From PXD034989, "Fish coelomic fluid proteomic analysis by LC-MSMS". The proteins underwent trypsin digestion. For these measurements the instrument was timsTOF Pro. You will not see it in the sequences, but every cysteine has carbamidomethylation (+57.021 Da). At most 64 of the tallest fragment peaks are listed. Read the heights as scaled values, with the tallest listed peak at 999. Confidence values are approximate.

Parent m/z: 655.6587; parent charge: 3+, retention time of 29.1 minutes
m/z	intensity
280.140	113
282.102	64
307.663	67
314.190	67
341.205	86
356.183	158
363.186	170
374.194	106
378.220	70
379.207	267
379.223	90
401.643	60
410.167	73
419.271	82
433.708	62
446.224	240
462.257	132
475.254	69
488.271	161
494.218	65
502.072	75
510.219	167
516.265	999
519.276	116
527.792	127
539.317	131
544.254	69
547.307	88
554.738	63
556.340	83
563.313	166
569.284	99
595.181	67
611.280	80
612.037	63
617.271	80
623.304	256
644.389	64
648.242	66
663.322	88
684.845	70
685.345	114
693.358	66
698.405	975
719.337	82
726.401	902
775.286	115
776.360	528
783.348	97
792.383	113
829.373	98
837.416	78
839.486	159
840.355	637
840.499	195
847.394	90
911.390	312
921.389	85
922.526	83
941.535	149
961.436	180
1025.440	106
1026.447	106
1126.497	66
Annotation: 363.186 is y3 +ESK | 510.219 is y4 +M(+15.99) | 623.304 is y5 +L | 840.355 is y7 +GC | 911.390 is y8 +A | 1025.440 is y9 +N | 280.140 is b3 +AAH | 379.207 is b4 +V | 516.265 is b5 +H | 726.401 is b7 +PI | 839.486 is b8 +I | 527.792 is b10^2 +TN | 563.313 is b11^2 +A | 446.224 is y4-CH4SO | 719.337 is y6-CH4SO | 776.360 is y7-CH4SO | 847.394 is y8-CH4SO | 961.436 is y9-CH4SO | 554.738 is y10-H2O^2 | 611.280 is y11-H2O^2 | 922.526 is b9-H2O | 519.276 is b10-NH3^2 | 663.322 is b13-NH3^2 | 488.271 is a5 | 698.405 is a7 | 374.194 is internal HVH | 539.317 is internal PIITN | 1026.447 is y9 iso1
Candidate peptides:
1. AAHVHPIITNAGCLM(+15.99)ESK (0.99)
Elemental formula: C83H137N25O26S2
Theoretical neutral mass: 1963.9608 Da
Mass error: -3.3 ppm
Matched intensity: 70%